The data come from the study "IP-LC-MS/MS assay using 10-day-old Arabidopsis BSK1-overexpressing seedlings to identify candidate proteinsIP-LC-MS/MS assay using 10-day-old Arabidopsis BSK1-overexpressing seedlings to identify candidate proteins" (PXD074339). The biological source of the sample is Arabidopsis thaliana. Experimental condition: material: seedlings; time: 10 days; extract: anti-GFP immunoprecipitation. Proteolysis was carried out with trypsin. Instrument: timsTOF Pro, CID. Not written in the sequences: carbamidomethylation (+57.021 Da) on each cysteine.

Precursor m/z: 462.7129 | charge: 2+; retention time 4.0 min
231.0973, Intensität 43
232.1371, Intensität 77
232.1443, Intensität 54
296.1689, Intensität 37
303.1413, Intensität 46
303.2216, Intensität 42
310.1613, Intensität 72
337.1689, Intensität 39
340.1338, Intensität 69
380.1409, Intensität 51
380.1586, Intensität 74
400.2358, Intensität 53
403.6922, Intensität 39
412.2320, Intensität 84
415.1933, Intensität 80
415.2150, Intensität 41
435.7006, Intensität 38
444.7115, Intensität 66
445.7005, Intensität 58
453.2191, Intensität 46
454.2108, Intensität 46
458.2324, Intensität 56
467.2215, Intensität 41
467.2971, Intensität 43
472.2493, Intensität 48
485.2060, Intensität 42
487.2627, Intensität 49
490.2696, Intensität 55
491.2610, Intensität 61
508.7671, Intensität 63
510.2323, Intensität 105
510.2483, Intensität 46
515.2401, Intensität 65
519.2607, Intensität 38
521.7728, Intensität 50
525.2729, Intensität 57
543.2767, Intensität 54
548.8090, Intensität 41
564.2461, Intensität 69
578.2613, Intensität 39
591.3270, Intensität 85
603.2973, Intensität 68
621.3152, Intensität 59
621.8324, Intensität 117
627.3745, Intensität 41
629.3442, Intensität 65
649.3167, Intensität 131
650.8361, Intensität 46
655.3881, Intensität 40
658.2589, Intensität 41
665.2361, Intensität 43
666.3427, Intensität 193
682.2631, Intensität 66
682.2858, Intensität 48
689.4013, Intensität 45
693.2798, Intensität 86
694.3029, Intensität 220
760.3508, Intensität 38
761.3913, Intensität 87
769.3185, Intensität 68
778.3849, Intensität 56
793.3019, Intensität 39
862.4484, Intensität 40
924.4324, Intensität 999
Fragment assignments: y2 232.1371, y4 510.2323, y5 666.3427, b3 415.1933, b4 578.2613, b5 693.2798, y5-NH3 649.3167, a2 231.0973
Best hit: EERYDGR
How sure: probable, 85%
Not ruled out: anything else - outside chance, 15%
PTMs: none; Calculated monoisotopic mass: 923.4097 Da; Mass error: +1.7 ppm; Matched intensity: 15%; Neutral mass: 923.411 Da; Residues whose order the peaks leave open: G6-R7